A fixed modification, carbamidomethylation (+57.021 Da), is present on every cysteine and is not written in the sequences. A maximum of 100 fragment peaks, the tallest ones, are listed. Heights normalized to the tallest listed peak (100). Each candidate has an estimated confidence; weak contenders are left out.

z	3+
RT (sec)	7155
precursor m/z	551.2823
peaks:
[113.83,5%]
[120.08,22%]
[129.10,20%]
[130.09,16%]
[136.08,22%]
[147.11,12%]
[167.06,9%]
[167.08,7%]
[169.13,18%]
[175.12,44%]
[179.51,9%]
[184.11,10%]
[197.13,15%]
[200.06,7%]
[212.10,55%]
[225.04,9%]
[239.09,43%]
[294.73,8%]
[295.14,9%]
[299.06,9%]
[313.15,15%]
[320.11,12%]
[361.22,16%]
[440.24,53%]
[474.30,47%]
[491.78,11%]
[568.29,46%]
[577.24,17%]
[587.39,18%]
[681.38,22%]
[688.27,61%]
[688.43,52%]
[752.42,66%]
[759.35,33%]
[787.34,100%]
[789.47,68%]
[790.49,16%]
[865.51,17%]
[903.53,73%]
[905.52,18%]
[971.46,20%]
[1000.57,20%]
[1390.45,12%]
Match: [+42.0106]-MDREQVVALQHQR
ID confidence: 0.90
Other candidates: none
Elemental formula: C68H114N24O22S
Share of listed intensity explained: 22%
Bond coverage: 5 of 12
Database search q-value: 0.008
Residues whose order the peaks leave open: M1-V7, H11-Q12
Annotation: 175.12 (y1), 440.24 (y3), 568.29 (y4), 681.38 (y5), 752.42 (y6), 971.46 (b8)
Likely also present: VPNTTLISVR, 2+, precursor 550.33. Ions: 197.13 (b2), 361.22 (y3), 474.30 (y4), 587.39 (y5), 688.43 (y6), 903.53 (y8), 1000.57 (y9)

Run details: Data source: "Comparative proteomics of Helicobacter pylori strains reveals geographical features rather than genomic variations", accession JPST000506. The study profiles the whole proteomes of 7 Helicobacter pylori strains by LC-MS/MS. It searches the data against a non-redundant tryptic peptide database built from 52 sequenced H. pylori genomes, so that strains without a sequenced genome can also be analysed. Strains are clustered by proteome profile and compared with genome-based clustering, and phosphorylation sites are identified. Sample details: organism: Helicobacter pylori. The peptides result from digestion with trypsin.